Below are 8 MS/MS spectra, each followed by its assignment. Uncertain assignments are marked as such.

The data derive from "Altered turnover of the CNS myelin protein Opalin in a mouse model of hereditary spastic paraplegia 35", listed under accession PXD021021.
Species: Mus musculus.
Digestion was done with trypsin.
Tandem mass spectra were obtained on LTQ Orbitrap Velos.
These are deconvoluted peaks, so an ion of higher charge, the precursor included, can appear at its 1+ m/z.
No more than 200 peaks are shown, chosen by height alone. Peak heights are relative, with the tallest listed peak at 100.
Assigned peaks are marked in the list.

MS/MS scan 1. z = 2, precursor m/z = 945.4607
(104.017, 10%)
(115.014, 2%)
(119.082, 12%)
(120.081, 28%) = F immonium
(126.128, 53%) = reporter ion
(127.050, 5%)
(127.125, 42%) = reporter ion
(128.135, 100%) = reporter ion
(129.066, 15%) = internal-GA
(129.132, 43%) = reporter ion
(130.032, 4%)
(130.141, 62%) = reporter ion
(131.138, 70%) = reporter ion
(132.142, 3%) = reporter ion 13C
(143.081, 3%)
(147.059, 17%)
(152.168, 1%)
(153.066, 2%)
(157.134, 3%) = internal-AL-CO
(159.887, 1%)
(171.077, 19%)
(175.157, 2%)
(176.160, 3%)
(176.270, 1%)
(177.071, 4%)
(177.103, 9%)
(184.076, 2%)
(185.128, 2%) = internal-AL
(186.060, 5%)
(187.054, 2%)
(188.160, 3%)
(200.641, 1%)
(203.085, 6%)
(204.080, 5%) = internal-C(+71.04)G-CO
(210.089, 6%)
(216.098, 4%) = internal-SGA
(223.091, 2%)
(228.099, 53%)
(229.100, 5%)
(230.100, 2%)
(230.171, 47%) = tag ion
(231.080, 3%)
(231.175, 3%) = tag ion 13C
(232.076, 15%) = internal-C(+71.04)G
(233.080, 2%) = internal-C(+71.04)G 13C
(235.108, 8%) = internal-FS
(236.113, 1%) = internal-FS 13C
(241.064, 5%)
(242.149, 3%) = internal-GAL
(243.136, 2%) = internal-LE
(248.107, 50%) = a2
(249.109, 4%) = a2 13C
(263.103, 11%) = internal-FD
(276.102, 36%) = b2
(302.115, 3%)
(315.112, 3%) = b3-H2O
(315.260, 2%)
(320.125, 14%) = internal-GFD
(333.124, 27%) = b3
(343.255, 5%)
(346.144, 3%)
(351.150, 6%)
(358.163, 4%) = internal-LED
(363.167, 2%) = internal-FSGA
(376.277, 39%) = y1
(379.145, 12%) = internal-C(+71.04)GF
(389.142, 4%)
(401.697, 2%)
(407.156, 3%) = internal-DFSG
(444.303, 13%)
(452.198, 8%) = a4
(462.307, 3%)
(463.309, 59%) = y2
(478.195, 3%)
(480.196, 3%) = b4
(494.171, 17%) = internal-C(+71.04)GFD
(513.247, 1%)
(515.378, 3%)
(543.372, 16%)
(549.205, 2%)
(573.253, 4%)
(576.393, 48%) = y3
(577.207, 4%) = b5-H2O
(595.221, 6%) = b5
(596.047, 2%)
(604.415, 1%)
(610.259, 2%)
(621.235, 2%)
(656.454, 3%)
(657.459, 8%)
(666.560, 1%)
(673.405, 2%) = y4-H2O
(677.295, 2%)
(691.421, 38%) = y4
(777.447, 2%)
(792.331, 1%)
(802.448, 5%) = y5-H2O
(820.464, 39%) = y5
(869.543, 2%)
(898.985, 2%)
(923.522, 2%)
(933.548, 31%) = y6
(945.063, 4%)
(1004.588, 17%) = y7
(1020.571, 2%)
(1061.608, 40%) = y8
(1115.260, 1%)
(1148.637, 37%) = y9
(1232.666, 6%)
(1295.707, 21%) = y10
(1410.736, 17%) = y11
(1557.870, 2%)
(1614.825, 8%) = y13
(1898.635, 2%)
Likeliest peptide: TC(+71.04)GFDFSGALEDISK(+229.16)
Confidence in the match: 99%
Intensity explained: 79%
Precursor neutral mass: 1888.907 Da

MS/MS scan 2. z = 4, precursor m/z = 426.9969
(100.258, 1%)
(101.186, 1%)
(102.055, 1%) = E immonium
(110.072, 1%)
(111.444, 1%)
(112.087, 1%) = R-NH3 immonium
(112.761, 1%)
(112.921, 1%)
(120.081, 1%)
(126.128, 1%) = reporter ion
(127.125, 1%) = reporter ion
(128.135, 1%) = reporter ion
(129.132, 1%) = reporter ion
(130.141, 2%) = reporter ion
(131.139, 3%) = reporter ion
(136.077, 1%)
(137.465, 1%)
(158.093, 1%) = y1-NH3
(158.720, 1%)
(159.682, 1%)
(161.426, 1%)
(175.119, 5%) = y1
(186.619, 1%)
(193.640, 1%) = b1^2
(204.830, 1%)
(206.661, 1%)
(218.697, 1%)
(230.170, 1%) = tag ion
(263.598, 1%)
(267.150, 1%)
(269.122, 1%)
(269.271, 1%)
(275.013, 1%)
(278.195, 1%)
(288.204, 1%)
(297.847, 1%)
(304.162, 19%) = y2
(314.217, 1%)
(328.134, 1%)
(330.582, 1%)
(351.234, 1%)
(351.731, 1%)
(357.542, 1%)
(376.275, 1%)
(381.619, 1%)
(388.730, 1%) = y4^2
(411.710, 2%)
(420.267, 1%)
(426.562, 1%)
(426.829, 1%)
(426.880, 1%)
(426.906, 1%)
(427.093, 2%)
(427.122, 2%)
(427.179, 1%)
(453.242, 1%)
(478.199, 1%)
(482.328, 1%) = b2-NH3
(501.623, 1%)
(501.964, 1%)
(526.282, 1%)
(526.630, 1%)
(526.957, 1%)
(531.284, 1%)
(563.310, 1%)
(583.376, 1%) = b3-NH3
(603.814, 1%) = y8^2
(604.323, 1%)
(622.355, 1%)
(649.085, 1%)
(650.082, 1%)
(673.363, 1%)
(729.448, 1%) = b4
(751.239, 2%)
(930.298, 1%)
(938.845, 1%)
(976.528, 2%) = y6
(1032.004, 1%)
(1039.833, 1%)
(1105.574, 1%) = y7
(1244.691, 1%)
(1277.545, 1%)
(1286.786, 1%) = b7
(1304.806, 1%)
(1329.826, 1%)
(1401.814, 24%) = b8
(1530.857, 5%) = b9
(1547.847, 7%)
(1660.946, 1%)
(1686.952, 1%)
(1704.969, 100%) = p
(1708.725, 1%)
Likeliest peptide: (+229.16)-RITEAEK(+229.16)N(+0.98)ER
Confidence in the match: 60%
Lower-ranked matches: something else (40%)
Precursor neutral mass: 1703.958 Da

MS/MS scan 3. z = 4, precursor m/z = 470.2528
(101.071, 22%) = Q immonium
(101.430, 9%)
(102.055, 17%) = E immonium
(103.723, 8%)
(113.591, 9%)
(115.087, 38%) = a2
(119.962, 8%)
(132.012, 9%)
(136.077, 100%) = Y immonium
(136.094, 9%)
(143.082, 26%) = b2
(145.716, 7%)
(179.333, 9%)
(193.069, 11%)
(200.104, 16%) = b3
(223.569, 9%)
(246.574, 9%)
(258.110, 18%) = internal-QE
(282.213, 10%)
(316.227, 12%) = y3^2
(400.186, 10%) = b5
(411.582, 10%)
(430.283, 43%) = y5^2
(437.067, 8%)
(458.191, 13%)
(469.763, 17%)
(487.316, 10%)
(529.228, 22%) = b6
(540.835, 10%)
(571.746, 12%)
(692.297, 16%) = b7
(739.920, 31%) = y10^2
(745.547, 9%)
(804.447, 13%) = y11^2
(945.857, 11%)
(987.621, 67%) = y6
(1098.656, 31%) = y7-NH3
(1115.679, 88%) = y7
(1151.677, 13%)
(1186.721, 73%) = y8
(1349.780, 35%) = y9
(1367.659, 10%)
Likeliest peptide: AAGAEEYAQQEVVK(+229.16)R
Confidence in the match: 99%
Intensity explained: 74%
Precursor neutral mass: 1876.982 Da

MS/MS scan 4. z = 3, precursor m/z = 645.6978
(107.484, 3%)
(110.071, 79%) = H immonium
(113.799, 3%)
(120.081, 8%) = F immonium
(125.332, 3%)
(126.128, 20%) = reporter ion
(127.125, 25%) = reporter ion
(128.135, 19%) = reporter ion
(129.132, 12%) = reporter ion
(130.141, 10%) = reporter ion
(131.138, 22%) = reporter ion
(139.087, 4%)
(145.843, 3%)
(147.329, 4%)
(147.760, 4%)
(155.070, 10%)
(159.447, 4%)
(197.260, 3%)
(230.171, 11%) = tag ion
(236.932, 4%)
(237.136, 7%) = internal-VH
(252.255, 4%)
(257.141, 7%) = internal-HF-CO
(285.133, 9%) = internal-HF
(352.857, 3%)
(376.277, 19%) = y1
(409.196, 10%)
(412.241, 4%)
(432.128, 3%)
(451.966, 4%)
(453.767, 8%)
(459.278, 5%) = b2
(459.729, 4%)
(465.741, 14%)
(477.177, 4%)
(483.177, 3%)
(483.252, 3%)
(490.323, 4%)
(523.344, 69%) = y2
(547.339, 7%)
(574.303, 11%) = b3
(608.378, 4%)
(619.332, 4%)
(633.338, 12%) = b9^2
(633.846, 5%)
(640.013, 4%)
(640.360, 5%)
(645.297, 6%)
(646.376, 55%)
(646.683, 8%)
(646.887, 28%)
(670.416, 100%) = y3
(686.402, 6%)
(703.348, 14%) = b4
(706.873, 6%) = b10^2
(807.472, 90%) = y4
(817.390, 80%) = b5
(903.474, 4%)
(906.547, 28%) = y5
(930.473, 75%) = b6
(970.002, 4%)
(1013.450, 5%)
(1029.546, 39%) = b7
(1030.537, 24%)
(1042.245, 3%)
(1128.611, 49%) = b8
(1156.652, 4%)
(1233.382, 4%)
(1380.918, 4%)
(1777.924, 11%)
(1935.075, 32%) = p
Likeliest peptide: (+229.16)-TQDENLVVHFFK(+229.16)
Confidence in the match: 75%
Lower-ranked matches: something else (25%)
Precursor neutral mass: 1934.072 Da

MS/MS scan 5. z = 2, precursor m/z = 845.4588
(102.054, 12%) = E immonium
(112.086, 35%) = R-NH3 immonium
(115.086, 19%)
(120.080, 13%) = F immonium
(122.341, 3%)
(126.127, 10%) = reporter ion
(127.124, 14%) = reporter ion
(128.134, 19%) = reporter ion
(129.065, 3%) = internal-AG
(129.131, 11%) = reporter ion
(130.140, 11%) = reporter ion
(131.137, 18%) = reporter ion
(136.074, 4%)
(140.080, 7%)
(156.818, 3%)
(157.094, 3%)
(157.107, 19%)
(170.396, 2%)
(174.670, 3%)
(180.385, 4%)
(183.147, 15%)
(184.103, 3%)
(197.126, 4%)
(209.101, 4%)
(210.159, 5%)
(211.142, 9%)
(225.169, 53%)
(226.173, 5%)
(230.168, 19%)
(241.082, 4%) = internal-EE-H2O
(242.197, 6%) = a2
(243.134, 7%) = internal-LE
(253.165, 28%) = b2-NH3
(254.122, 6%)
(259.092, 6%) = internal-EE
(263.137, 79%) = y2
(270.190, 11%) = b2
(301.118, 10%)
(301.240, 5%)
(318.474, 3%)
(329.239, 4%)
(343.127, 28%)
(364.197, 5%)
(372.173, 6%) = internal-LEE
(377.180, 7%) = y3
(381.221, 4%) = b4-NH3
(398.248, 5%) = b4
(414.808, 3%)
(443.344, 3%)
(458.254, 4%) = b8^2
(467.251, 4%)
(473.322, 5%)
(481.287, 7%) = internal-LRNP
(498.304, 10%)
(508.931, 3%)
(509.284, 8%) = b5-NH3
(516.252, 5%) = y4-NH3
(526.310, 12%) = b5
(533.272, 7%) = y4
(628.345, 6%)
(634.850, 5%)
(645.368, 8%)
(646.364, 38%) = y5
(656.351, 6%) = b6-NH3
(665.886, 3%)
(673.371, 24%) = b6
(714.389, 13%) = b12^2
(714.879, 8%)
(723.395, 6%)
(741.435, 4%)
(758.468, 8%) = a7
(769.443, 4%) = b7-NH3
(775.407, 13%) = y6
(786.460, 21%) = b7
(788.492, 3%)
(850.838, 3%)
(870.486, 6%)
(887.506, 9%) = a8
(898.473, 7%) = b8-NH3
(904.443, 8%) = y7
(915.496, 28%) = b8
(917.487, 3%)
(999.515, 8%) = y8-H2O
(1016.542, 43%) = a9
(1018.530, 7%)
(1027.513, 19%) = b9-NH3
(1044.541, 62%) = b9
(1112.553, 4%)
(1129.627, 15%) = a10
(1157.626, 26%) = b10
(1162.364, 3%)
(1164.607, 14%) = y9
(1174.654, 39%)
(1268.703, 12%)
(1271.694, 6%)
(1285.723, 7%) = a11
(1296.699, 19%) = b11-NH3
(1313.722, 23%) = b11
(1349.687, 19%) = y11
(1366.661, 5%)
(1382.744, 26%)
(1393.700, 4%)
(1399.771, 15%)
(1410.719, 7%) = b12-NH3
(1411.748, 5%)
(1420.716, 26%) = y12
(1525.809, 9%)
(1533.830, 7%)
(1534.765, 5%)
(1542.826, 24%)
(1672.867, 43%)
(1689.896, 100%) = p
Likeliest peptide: RLAGQFLEELRNPF
Confidence in the match: 99%
Intensity explained: 63%
Precursor neutral mass: 1688.903 Da

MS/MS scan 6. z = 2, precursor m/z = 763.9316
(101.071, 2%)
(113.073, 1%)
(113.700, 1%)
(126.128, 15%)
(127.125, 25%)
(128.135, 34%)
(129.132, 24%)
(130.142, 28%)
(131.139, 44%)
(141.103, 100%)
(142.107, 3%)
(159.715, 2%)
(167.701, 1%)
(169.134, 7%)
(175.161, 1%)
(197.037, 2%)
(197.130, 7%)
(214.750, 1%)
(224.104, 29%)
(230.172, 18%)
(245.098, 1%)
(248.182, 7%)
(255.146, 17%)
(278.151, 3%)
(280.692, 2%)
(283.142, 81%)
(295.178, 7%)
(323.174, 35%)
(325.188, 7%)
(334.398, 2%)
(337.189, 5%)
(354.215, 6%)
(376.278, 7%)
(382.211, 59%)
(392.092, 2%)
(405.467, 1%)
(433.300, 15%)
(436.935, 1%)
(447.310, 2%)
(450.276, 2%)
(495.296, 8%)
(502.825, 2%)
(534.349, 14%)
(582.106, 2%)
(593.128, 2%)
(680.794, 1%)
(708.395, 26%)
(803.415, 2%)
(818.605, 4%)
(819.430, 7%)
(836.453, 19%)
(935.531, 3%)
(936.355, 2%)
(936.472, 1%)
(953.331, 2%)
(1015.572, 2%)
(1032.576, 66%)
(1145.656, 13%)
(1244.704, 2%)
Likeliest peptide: unknown
Precursor neutral mass: 1525.849 Da

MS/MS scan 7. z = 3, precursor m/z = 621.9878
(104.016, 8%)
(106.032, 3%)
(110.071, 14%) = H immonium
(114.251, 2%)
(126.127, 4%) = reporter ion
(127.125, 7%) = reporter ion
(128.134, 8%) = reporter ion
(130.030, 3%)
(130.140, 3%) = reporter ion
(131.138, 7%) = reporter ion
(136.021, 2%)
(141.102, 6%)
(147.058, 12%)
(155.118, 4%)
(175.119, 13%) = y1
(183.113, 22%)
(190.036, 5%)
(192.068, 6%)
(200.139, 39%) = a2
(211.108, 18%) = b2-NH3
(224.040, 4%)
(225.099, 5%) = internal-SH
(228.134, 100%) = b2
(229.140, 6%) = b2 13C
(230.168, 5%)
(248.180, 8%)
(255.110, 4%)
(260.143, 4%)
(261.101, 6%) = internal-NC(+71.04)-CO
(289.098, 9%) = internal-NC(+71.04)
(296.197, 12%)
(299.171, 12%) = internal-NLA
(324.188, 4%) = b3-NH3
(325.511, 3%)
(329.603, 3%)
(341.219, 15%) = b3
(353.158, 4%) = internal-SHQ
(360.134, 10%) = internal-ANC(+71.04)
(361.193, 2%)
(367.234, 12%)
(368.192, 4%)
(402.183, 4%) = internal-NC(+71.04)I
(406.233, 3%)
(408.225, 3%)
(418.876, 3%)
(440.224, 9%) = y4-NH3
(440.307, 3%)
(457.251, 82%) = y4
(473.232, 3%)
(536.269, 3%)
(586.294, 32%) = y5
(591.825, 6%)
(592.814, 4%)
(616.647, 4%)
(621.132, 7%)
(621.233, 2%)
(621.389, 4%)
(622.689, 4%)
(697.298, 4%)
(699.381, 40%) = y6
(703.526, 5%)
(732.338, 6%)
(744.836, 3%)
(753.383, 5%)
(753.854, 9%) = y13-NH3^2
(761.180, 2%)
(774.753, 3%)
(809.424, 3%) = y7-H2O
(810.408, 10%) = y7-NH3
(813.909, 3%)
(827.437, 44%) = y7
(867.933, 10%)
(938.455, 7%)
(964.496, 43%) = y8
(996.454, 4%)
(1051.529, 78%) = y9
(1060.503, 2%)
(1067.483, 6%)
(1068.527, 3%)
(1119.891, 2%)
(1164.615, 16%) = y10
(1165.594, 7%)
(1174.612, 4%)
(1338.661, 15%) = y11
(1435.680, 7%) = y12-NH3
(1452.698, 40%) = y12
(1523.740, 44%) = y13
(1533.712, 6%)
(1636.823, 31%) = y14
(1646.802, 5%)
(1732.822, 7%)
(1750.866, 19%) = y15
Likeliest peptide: INLANC(+71.04)ISHQIEPANR
Confidence in the match: 99%
Intensity explained: 75%
Precursor neutral mass: 1862.942 Da

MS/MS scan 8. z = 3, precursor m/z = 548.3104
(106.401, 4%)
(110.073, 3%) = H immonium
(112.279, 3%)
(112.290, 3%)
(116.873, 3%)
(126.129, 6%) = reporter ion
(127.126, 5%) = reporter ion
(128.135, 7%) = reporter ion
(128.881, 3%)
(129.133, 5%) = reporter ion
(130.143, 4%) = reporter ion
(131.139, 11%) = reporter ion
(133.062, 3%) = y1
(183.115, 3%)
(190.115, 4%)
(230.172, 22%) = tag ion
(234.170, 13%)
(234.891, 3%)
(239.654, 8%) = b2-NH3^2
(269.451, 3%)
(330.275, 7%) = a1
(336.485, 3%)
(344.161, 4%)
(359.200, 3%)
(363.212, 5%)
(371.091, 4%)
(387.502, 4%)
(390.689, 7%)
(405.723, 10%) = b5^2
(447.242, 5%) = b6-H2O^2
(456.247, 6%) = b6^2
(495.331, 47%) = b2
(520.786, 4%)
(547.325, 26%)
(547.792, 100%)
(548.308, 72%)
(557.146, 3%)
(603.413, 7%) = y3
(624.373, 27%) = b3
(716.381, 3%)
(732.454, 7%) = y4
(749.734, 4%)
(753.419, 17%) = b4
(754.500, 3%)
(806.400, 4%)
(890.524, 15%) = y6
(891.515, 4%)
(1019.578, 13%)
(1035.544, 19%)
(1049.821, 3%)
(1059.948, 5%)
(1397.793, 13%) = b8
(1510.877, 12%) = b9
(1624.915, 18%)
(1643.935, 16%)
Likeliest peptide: K(+229.16)HEEGTEK(+229.16)LN
Confidence in the match: 95%
Intensity explained: 40%
Precursor neutral mass: 1641.909 Da